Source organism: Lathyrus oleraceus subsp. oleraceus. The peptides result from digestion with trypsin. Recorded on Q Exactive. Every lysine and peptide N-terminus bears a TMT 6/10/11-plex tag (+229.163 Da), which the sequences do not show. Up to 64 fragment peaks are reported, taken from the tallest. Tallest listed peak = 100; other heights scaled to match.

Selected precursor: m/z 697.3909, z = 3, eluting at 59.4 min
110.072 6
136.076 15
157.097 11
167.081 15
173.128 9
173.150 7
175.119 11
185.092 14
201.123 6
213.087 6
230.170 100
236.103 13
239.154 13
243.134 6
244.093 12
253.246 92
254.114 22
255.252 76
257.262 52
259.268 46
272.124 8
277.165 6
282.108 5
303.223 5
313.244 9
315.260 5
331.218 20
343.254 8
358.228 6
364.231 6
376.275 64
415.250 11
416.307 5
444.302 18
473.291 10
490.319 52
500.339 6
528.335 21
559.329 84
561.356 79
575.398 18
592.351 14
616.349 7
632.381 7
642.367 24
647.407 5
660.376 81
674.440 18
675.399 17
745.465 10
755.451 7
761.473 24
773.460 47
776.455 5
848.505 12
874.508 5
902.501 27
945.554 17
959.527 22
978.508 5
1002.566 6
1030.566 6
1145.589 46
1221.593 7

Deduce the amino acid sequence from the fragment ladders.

Neutral precursor mass: 2089.151 Da, from m/z 697.3909 at charge 3+.

The y ladder begins at 19.018 (water plus a proton) and is read from the C-terminus:
y1 376.275: +357.257 = K(+229.16)
y2 490.319: +114.044 = N
y3 561.356: +71.037 = A
y4 674.440: +113.084 = L/I
y5 761.473: +87.033 = S
y6 848.505: +87.032 = S
y7 945.554: +97.049 = P
Beyond the last y ion, up to the whole peptide (MH+): 1144.60 = unidentified residues

With a proton (1.007) as the starting point, the b ladder from the N-terminus reads:
b1 331.218: +330.211 = T with the terminal +229.16
b2 444.302: +113.084 = L/I
b3 559.329: +115.027 = D
b4 660.376: +101.047 = T
b5 773.460: +113.084 = L/I
b6 902.501: +129.041 = E
b7 959.527: +57.026 = G
b8 1030.566: +71.039 = A
b9 1145.589: +115.023 = D

TIDTLEGADPSSLANK is the matched peptide, and its calculated mass is 2089.131 Da. Note that the steps do not separate L from I.

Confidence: 90%
Annotated peaks:
157.10: internal PS-CO
167.08: internal PS-H2O
173.13: internal SL-CO
185.09: internal PS
201.12: internal SL
213.09: internal DP
230.17: intact tag
243.13: internal LE
244.09: internal GAD
254.11: internal PSS-H2O
272.12: internal PSS
303.22: a_1
331.22: b_1
376.28: y_1
416.31: a_2
444.30: b_2
473.29: y_2-NH3
490.32: y_2
559.33: b_3
561.36: y_3
632.38: a_4
642.37: b_4-H2O
660.38: b_4
674.44: y_4
745.47: a_5
755.45: b_5-H2O
761.47: y_5
773.46: b_5
848.51: y_6
874.51: a_6
902.50: b_6
945.55: y_7
959.53: b_7
1002.57: a_8
1030.57: b_8
1145.59: b_9